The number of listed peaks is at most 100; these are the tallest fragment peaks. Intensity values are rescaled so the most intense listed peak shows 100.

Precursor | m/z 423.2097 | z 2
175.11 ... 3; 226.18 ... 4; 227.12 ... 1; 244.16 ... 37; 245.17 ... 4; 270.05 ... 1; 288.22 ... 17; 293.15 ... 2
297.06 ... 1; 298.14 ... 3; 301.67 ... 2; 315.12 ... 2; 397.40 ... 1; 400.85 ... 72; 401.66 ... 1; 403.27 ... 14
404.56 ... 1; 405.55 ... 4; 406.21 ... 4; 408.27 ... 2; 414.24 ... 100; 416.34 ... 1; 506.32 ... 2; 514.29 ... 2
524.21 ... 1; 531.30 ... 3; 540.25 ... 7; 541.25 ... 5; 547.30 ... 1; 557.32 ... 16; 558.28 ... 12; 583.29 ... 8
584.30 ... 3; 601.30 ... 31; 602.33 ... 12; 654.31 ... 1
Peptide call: QDAQDLR
Reliability: 99%
Modified residues: none
Chemical formula: C33H56N12O14
Monoisotopic mass: 844.4039 Da
Mass error: +1.1 ppm
Backbone bonds with an ion: 5 of 6
Protein: Pyruvate kinase (SAMN02745229_03024, A0A1M6ASV9)
Location: 196-202
Species: Butyrivibrio fibrisolvens
Precursor neutral mass: 844.405 Da
Residues whose order the peaks leave open: Q1-D2
Fragment annotation:
- 175.11: y1+
- 226.18: b2-H2O+
- 244.16: b2+
- 288.22: y2+
- 298.14: b3-NH3+
- 301.67: y5++
- 315.12: b3+
- 403.27: y3+
- 414.24: prec-H2O++
- 514.29: y4-NH3+
- 531.30: y4+
- 540.25: b5-H2O+
- 602.33: y5+

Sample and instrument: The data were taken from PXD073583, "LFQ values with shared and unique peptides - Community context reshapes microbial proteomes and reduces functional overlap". Experimental condition: medium: YCFA medium. Protein cleavage by trypsin. The experiment used CID for fragmentation. Fragment tolerance: 0.5 m/z.